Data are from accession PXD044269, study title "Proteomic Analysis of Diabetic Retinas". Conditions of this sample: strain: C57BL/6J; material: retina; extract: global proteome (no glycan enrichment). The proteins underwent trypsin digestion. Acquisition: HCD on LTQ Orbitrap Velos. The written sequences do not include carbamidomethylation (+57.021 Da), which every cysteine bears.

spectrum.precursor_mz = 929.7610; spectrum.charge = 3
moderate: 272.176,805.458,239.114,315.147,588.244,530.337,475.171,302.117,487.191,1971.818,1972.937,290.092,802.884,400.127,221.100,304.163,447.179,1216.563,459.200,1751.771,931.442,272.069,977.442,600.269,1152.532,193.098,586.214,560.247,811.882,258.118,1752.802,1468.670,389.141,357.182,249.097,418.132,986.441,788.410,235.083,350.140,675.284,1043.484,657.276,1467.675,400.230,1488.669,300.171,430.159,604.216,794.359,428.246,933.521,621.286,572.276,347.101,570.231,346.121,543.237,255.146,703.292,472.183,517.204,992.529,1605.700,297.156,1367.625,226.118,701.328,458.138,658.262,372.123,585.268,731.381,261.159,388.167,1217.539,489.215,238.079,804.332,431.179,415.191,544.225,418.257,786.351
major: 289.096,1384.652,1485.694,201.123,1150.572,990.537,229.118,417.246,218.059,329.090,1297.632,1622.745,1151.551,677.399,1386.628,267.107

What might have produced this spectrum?
VECGAWIGYEHTSFCGQQFILER
Match probability: 99%

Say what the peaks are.
y2	304.163
y3	417.246
y4	530.337
y5	677.399
y6	805.458
y7	933.521
y8	990.537
y9	1150.572
y10	1297.632
y11	1384.652
y12	1485.694
y13	1622.745
y13^2	811.882
y16^2	986.441
b2	229.118
b5	517.204
b6	703.292
y11-17	1367.625
y12-17	1468.670
y13-18^2	802.884
y16-18^2	977.442
a2	201.123
a5	489.215
internal CGA	289.096
internal GAW	315.147
internal ECG-18	329.090
internal ECG	347.101
internal GYEH	487.191

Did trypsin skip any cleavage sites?
None were missed.

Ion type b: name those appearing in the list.
b2, b5 and b6.